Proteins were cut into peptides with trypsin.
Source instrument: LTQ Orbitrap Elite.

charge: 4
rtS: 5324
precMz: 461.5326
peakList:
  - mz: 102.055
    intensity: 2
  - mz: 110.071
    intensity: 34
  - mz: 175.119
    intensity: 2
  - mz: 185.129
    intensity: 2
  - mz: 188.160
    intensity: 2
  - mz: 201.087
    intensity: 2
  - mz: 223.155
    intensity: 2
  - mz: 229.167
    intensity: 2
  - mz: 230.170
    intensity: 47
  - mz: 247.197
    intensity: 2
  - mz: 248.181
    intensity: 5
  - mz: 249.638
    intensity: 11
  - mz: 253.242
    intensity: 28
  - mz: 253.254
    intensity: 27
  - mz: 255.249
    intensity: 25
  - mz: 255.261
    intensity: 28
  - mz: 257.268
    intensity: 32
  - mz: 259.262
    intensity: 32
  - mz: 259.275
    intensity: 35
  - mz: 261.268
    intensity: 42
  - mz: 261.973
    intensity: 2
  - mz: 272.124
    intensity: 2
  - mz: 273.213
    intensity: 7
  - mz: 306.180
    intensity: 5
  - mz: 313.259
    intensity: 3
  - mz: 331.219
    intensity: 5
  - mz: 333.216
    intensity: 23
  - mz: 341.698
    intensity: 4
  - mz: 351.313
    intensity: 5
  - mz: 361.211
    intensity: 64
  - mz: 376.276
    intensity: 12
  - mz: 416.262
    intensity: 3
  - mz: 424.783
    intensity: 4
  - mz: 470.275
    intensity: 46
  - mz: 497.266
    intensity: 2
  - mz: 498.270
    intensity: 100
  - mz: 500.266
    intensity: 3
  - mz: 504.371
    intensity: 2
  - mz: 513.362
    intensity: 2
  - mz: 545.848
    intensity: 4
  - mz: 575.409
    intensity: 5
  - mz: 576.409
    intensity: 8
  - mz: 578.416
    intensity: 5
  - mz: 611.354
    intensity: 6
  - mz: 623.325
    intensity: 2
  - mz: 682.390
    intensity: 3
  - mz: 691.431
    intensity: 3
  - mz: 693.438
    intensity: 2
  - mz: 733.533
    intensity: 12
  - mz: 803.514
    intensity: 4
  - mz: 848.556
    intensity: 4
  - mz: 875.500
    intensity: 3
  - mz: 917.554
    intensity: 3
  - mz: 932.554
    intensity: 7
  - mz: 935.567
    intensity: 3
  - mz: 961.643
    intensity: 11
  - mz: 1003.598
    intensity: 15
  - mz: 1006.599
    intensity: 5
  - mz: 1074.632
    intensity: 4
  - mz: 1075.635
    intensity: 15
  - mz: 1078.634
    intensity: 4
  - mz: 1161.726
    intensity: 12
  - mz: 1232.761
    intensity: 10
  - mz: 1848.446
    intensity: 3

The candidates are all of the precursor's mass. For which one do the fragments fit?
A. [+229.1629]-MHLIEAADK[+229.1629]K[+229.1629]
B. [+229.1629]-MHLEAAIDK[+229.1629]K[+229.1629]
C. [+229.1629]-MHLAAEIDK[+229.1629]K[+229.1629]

Option C. Match counts for b and y ions: 10 for A, 11 for B and 15 for C.

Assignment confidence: 99%
Ion assignments: 376.28 = y1; 733.53 = y2; 848.56 = y3; 424.78 = y3++; 961.64 = y4; 545.85 = y5++; 1161.73 = y6; 1232.76 = y7; 361.21 = b1; 498.27 = b2; 249.64 = b2++; 611.35 = b3; 306.18 = b3++; 682.39 = b4; 341.70 = b4++; 333.22 = a1; 470.28 = a2; 185.13 = int. LA; 201.09 = int. AE; 272.12 = int. AAE; 102.06 = Imm-E; 110.07 = Imm-H; 230.17 = tag ion